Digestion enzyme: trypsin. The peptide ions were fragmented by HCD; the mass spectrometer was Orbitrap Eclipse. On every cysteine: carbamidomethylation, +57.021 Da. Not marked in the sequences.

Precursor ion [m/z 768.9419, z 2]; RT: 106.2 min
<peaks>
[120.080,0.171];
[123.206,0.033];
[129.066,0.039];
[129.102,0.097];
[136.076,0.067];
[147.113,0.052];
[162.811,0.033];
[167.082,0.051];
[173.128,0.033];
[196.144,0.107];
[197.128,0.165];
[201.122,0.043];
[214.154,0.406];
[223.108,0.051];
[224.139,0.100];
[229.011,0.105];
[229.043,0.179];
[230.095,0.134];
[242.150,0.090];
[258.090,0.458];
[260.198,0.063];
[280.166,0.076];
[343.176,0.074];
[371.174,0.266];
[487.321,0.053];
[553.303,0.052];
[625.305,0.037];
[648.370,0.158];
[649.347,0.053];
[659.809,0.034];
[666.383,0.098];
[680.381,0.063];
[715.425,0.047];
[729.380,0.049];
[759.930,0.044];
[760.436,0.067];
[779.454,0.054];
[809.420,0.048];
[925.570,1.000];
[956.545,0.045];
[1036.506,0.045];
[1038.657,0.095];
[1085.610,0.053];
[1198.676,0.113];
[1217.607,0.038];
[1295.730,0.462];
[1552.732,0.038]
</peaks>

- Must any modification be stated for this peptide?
  No modification to report.

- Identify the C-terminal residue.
  That is lysine (K).

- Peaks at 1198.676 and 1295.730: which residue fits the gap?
  The gap amounts to 97.054; the matching residue is proline (P) at residue mass 97.053.

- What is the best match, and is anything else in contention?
  QLPCIPLVENLLK
Probability correct: 99%

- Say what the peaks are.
  m/z 147.113: y1
m/z 260.198: y2
m/z 487.321: y4
m/z 715.425: y6
m/z 925.570: y8
m/z 1038.657: y9
m/z 1198.676: y10
m/z 1295.730: y11
m/z 648.370: y11^2
m/z 242.150: b2
m/z 129.102: y1-18
m/z 224.139: b2-18
m/z 214.154: a2
m/z 759.930: prec-18^2
m/z 760.436: prec-17^2
m/z 230.095: internal PC-28
m/z 258.090: internal PC
m/z 371.174: internal LPC
m/z 666.383: internal PLVENL
m/z 680.381: internal PCIPLV

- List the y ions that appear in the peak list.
  y1, y2, y4, y6, y8, y9, y10 and y11.

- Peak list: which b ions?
  b2.